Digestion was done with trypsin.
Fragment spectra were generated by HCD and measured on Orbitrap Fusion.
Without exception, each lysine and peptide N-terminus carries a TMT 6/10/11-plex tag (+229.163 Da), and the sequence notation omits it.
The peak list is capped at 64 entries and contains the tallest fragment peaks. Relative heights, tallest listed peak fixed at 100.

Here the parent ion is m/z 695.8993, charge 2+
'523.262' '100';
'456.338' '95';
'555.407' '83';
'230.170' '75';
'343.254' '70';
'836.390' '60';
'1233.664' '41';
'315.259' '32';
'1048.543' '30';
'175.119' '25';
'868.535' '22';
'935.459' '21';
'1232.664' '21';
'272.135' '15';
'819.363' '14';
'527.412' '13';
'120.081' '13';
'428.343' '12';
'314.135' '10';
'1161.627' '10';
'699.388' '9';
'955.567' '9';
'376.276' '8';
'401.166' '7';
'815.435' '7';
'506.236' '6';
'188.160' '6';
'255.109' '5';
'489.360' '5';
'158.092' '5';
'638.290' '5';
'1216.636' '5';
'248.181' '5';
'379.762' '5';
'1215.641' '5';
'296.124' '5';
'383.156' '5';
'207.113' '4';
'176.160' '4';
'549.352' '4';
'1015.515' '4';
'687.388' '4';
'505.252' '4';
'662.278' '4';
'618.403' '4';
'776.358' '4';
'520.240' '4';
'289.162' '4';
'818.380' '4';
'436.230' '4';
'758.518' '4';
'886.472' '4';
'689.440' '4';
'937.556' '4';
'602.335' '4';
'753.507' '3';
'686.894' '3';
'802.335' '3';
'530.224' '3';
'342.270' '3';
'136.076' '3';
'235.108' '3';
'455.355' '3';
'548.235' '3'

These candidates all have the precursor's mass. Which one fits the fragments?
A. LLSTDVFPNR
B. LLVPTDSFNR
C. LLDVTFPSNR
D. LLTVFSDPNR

LLVPTDSFNR, option B. Count of matched b and y ions: 6 for A, 14 for B, 6 for C and 6 for D.

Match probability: 0.99
Fragment ions: 120.08 -> immonium F; 158.09 -> y1-NH3; 175.12 -> y1; 207.11 -> internal-SF-CO; 230.17 -> whole tag; 235.11 -> internal-SF; 272.14 -> y2-NH3; 289.16 -> y2; 296.12 -> internal-PTD-H2O; 314.14 -> internal-PTD; 315.26 -> a1; 343.25 -> b1; 401.17 -> internal-PTDS; 428.34 -> a2; 436.23 -> y3; 456.34 -> b2; 505.25 -> y4-H2O; 506.24 -> y4-NH3; 523.26 -> y4; 527.41 -> a3; 548.24 -> internal-PTDSF; 555.41 -> b3; 638.29 -> y5; 662.28 -> internal-PTDSFN; 686.89 -> prec-H2O(2+); 687.39 -> prec-NH3(2+); 753.51 -> b5; 818.38 -> y7-H2O; 819.36 -> y7-NH3; 836.39 -> y7; 868.54 -> b6; 935.46 -> y8; 937.56 -> b7-H2O; 955.57 -> b7; 1048.54 -> y9